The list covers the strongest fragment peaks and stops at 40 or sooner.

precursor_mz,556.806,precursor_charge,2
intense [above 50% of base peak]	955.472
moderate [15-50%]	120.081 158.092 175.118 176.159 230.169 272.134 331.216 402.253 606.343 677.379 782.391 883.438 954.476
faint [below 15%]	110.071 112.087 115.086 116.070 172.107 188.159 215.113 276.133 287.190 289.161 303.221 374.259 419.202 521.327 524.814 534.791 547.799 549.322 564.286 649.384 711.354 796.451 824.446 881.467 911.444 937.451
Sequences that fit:
#1 [TMT6plex]-TAFGAFGGR - 0.99
Modified residues: a TMT 6/10/11-plex tag on the N-terminus
Molecular formula: C48[13C]4H78N13[15N]O13
Calculated monoisotopic mass: 1111.5977 Da
Matched intensity: 63%
Bond coverage: 8 of 8
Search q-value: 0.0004
Taxon: Nematostella vectensis
Neutral mass: 1111.597 Da
Fragment ions: 230.169 intact tag, 677.379 b5, 120.081 immonium F, 175.118 y1, 606.343 b4, 158.092 y1-NH3, 782.391 y8, 331.216 b1, 272.134 y3-NH3, 402.253 b2, 112.087 immonium R-NH3, 711.354 y7, 649.384 a5, 564.286 y6, 824.446 b6, 547.799 p-H2O^2+, 215.113 y2-NH3, 419.202 y4-NH3, 303.221 a1, 549.322 b3, 881.467 b7, 276.133 int AFG, 796.451 a6, 374.259 a2, 289.161 y3, 521.327 a3

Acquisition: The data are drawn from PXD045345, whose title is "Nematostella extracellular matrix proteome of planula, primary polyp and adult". Sample from Nematostella vectensis. Sample conditions: material: decellularized mesoglea (extracellular matrix). Enzyme used for proteolysis: trypsin. The instrument in this experiment was Q Exactive.